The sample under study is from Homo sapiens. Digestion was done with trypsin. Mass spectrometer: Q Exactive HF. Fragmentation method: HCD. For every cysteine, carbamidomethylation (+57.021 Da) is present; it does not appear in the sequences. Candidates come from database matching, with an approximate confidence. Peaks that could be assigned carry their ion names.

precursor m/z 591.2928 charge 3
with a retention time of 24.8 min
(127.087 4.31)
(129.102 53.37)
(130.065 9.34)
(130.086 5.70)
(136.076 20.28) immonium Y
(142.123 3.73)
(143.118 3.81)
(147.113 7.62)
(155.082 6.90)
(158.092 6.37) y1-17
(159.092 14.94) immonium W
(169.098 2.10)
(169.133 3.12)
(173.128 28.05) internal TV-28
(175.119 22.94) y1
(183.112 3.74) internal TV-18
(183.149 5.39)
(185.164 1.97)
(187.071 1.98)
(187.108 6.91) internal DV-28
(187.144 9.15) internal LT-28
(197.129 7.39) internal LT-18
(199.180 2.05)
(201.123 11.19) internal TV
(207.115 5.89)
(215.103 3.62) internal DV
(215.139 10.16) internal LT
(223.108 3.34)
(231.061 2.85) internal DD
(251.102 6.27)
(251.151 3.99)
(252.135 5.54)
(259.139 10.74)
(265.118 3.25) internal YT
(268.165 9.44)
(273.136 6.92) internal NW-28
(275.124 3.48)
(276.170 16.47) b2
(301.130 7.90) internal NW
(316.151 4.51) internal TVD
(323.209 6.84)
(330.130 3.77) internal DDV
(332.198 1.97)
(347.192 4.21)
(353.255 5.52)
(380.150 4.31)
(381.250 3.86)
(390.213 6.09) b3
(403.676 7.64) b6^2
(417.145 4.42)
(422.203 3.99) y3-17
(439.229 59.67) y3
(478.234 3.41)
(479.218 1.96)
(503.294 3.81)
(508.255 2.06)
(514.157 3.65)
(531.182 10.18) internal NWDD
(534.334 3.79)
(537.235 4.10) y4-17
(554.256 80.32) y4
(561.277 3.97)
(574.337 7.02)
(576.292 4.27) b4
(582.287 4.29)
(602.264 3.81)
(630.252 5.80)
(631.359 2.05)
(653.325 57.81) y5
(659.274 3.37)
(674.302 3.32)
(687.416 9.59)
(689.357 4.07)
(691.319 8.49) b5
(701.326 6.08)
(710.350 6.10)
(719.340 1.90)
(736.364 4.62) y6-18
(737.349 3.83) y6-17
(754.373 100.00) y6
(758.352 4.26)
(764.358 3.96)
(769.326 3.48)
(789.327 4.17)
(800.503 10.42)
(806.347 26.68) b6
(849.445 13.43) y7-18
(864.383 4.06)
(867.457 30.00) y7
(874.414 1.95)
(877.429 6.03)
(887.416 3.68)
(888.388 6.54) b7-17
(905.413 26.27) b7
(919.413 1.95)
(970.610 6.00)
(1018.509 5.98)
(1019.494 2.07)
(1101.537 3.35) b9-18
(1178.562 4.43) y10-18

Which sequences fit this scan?
FKNWDDVLTVDYTR
Match probability: 0.95

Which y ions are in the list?
y1, y3, y4, y5, y6 and y7.

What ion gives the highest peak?
m/z 754.373 is y6: the last 6 residues (TVDYTR), charge 1+.

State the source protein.
Protein flightless-1 homolog (FLII, Q13045), residues 835 to 848.

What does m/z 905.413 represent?
Ion: b7. m/z: 905.413. Corresponds to the first 7 residues (FKNWDDV), charge 1+.